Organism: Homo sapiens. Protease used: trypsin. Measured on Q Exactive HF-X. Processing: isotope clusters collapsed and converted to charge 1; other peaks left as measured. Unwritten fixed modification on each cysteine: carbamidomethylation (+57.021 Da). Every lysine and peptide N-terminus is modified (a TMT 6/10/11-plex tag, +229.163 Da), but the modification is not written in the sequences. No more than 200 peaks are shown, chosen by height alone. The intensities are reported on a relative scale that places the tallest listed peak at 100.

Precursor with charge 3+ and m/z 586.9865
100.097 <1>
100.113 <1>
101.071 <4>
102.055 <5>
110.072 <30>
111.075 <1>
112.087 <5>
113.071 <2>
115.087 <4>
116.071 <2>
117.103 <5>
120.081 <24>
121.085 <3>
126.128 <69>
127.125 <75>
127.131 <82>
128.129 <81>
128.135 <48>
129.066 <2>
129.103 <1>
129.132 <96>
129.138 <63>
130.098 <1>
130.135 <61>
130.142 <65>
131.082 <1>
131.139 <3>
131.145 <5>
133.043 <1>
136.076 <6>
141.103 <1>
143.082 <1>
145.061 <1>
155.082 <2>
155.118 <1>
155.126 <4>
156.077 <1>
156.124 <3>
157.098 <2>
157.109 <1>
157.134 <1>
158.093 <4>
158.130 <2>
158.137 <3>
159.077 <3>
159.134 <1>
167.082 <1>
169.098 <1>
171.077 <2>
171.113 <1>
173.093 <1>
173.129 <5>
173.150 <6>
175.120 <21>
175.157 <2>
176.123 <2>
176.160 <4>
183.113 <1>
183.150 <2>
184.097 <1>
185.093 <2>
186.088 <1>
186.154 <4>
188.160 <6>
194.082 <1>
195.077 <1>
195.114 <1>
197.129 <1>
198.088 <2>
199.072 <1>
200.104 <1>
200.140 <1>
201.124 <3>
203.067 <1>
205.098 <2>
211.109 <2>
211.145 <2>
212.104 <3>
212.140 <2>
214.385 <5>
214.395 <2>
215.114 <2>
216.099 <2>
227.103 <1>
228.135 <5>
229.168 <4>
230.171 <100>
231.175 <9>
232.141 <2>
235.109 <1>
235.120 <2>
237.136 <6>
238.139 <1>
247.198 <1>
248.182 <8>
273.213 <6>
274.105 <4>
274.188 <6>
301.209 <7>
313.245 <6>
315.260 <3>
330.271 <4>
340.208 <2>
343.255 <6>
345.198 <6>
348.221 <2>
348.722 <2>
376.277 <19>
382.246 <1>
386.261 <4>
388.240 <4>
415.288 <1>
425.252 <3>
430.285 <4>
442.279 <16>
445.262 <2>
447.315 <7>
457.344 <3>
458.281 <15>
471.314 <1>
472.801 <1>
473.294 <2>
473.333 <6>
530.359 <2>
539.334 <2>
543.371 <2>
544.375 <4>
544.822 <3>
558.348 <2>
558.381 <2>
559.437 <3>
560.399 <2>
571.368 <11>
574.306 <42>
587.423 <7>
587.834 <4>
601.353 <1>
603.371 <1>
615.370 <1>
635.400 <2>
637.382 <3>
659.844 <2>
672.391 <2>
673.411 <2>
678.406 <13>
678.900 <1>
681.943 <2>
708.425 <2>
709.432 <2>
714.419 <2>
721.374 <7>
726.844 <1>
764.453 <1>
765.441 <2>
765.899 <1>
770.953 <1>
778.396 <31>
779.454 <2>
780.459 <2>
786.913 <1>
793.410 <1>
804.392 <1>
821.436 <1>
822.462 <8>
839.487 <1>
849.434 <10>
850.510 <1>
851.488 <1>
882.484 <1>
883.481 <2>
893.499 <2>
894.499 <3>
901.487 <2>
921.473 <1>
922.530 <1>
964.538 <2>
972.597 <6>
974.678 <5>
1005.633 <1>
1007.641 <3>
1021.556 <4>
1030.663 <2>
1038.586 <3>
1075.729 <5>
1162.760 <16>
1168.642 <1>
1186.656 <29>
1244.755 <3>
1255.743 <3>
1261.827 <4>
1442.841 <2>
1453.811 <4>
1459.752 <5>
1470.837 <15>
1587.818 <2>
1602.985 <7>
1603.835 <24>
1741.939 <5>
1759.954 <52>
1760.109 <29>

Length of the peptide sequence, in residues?
Peptide length = 16 residues.

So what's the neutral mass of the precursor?
It is 1757.938 Da, since (m/z − 1.00728) × 3 gives that value.

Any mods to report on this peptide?
No modifications to list.

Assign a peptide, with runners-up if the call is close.
1. ASADFGAAGSPRPLGR (99%)

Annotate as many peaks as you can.
- 175.120: y1
- 232.141: y2
- 442.279: y4
- 348.221: y6++
- 839.487: y8
- 1038.586: y11
- 301.209: b1
- 388.240: b2
- 574.306: b4
- 721.374: b5
- 778.396: b6
- 849.434: b7
- 157.109: y1-H2O
- 158.093: y1-NH3
- 215.114: y2-NH3
- 425.252: y4-NH3
- 678.406: y6-NH3
- 764.453: y7-H2O
- 765.441: y7-NH3
- 822.462: y8-NH3
- 893.499: y9-NH3
- 964.538: y10-NH3
- 1021.556: y11-NH3
- 273.213: a1
- 821.436: a7
- 198.088: int(AGS-H2O)
- 200.104: int(GAA)
- 216.099: int(AGS)
- 274.105: int(SAD)
- 112.087: R-NH3 immonium
- 120.081: F immonium
- 230.171: whole tag
- 126.128: reporter ion
- 127.125: reporter ion
- 127.131: reporter ion
- 128.129: reporter ion
- 128.135: reporter ion
- 129.132: reporter ion
- 129.138: reporter ion
- 130.135: reporter ion
- 130.142: reporter ion
- 131.139: reporter ion
- 131.145: reporter ion
- 121.085: F immonium isotope
- 176.123: y1 isotope
- 231.175: whole tag isotope

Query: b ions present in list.
b1, b2, b4, b5, b6 and b7.

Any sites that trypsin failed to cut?
It has none.